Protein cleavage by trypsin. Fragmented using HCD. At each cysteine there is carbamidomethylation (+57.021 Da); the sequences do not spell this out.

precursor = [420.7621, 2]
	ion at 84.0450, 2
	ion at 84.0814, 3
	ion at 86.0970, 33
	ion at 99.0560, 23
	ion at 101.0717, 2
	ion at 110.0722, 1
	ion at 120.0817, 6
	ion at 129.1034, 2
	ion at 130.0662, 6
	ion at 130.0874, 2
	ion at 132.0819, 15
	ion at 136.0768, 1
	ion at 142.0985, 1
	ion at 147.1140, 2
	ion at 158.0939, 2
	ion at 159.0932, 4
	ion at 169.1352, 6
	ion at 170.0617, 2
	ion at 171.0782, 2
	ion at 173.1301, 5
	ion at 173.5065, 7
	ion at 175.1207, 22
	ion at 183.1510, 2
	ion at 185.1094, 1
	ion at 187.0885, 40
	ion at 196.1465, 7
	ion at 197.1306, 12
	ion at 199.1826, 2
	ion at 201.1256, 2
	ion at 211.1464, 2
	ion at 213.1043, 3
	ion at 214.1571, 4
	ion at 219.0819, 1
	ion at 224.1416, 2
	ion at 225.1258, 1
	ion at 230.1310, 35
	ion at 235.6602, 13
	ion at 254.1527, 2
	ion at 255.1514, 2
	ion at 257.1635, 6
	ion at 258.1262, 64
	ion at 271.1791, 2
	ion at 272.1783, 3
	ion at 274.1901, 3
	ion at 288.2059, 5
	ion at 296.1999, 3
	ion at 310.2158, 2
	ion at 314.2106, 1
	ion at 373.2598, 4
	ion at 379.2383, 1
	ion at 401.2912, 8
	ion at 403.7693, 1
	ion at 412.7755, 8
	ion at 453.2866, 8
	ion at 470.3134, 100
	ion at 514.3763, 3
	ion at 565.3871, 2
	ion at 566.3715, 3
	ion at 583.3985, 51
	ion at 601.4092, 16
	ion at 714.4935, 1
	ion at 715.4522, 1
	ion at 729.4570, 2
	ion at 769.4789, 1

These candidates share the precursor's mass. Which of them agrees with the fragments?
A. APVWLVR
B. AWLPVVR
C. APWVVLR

B fits best. Per candidate, the matched b and y ions number 3 for A, 8 for B and 3 for C.

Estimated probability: 99%
Interpreted peaks: y4 at 470.31, b2 at 258.13, y5 at 583.40, a2 at 230.13, immonium L/I at 86.10, y1 at 175.12, y4^2 at 235.66, internal PV at 197.13, y4-NH3 at 453.29, internal PV-CO at 169.14, y2-NH3 at 257.16, y3 at 373.26, immonium W at 159.09, internal PVV at 296.20, y2 at 274.19, y5-NH3 at 566.37, y1-NH3 at 158.09, internal LP at 211.15, internal LP-CO at 183.15, internal LPV at 310.22, y6 at 769.48